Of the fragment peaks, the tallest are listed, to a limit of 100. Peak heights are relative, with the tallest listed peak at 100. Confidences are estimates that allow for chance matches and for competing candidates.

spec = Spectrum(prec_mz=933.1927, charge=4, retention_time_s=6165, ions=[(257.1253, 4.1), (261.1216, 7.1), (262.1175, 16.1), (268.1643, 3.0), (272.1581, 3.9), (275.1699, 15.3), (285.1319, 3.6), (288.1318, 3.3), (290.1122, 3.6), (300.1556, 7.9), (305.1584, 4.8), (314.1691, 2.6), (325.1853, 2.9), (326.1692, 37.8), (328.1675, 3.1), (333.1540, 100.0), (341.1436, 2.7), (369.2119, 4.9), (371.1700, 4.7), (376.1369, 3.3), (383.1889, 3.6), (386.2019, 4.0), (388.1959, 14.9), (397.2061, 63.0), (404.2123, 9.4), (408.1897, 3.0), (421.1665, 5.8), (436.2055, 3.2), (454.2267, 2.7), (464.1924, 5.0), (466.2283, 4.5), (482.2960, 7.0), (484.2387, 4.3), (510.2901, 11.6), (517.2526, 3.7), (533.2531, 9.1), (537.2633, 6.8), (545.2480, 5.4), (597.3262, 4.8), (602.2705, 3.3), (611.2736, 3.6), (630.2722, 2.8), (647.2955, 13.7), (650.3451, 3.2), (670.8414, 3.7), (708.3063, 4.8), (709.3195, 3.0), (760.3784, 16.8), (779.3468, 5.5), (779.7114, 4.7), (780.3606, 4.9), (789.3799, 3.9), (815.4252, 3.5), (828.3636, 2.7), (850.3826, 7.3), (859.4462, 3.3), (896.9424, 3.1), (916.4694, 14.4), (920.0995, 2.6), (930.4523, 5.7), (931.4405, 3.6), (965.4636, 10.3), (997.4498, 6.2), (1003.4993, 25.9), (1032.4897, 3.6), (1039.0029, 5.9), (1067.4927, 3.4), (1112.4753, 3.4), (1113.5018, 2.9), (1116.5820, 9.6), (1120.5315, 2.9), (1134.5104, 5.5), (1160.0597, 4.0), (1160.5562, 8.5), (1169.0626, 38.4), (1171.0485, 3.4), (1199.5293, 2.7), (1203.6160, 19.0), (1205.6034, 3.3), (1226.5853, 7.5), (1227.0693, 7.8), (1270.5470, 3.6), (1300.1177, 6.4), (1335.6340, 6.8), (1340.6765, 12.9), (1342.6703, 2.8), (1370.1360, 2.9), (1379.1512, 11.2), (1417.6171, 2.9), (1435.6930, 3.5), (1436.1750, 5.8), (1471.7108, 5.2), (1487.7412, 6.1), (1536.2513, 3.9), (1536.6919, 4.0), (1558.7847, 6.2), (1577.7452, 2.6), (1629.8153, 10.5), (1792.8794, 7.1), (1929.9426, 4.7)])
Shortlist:
1) AFNMPVEAISAFDPYFHYAAFHSISGVLNEEAGK [0.99]
Chemical formula: C173H245N41O50S
Theoretical neutral mass: 3728.7610 Da
Precursor mass error: -5.2 ppm
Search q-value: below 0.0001
Protein: Putative Universal stress protein UspA (Modular protein) (NITMOv2_0498, A0A0K2G7V8)
Position in protein: 195-228
Fragment matches: 275.1699 (y3); 404.2123 (y4); 533.2531 (y5); 647.2955 (y6); 760.3784 (y7); 859.4462 (y8); 916.4694 (y9); 1003.4993 (y10); 1116.5820 (y11); 1203.6160 (y12); 1340.6765 (y13); 670.8414 (y13^2); 1487.7412 (y14); 1558.7847 (y15); 1629.8153 (y16); 1792.8794 (y17); 896.9424 (y17^2); 1929.9426 (y18); 965.4636 (y18^2); 1039.0029 (y19^2); 1120.5315 (y20^2); 1169.0626 (y21^2); 779.7114 (y21^3); 1226.5853 (y22^2); 1300.1177 (y23^2); 1335.6340 (y24^2); 1379.1512 (y25^2); 1435.6930 (y26^2); 333.1540 (b3); 464.1924 (b4); 1436.1750 (b26^2); 386.2019 (y4-H2O); 630.2722 (y6-NH3); 1160.0597 (y21-H2O^2); 1160.5562 (y21-NH3^2); 1370.1360 (y25-H2O^2); 1113.5018 (b20-NH3^2); 305.1584 (a3); 261.1216 (internal-PY); 262.1175 (internal-FN); 272.1581 (internal-AIS); 285.1319 (internal-FH); 300.1556 (internal-VEA); 314.1691 (internal-EAI); 326.1692 (internal-PVE); 328.1675 (internal-MPV); 397.2061 (internal-PVEA); 408.1897 (internal-PYF); 421.1665 (internal-SAFD); 510.2901 (internal-PVEAI); 545.2480 (internal-PYFH); 708.3063 (internal-PYFHY); 779.3468 (internal-PYFHYA)

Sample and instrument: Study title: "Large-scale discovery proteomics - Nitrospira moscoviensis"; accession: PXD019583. The sample material stems from Nitrospira moscoviensis. Sample conditions: run type: fraction series; strain: M-1; genome: NZ_CP011801.1; material: cells; medium: NOB mineral salts medium with nitrite; setting: membrane bioreactor, steady state; extract: soluble protein fraction, high pH reversed-phase fractionated; fraction: high pH fraction 8. Proteins were digested with trypsin. Instrument = Q Exactive.